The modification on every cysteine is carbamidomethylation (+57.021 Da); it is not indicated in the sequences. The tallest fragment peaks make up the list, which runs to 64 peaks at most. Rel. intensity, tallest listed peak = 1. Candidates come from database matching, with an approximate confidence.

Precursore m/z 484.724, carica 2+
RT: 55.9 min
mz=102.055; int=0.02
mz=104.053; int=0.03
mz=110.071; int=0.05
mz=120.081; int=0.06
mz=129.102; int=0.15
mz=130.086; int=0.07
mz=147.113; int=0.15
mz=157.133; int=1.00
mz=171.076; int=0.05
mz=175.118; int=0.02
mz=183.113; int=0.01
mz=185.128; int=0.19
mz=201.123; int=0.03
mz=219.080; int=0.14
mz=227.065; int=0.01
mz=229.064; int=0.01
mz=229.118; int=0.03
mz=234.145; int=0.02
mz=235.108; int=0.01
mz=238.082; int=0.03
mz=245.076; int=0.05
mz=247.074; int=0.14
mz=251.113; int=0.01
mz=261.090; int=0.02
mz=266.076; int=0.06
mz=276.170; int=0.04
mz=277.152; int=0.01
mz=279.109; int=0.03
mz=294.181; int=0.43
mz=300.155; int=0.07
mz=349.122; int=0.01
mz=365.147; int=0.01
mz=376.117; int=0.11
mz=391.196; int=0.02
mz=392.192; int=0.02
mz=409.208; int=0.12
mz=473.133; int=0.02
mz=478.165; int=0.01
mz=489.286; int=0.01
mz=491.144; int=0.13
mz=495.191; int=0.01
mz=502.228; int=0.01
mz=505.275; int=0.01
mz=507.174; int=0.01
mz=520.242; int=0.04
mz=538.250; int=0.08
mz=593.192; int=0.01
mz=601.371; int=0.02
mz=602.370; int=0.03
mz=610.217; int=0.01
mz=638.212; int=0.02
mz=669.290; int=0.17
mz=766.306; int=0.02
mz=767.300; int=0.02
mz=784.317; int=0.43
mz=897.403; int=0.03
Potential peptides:
#1 AIS[Formyl]DEMFK	90%
Mods: formylation on S3
Formula: C42H65N9O15S
Bonds covered: 5 of 7
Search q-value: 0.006
Source protein: Dystonin (DST, Q03001)
What each peak is:
| m/z | ion |
|---|---|
| 102.055 | immonium E |
| 104.053 | immonium M |
| 120.081 | immonium F |
| 129.102 | y1-H2O+ |
| 130.086 | y1-NH3+ |
| 147.113 | y1+ |
| 157.133 | a2+ |
| 185.128 | b2+ |
| 201.123 | IS[Formyl]-CO internal |
| 227.065 | DE-H2O internal |
| 229.118 | IS[Formyl] internal |
| 245.076 | DE internal |
| 261.090 | EM internal |
| 276.170 | y2-H2O+ |
| 277.152 | y2-NH3+ |
| 294.181 | y2+ |
| 300.155 | b3+ |
| 376.117 | DEM internal |
| 491.144 | S[Formyl]DEM internal |
| 669.290 | y5+ |
| 766.306 | y6-H2O+ |
| 784.317 | y6+ |
| 897.403 | y7+ |

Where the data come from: Material from Homo sapiens was analysed. Sample conditions: strain: VCaP; material: prostate cancer cell line. enzyme=trypsin. Spectra were recorded on Q Exactive Plus using HCD fragmentation.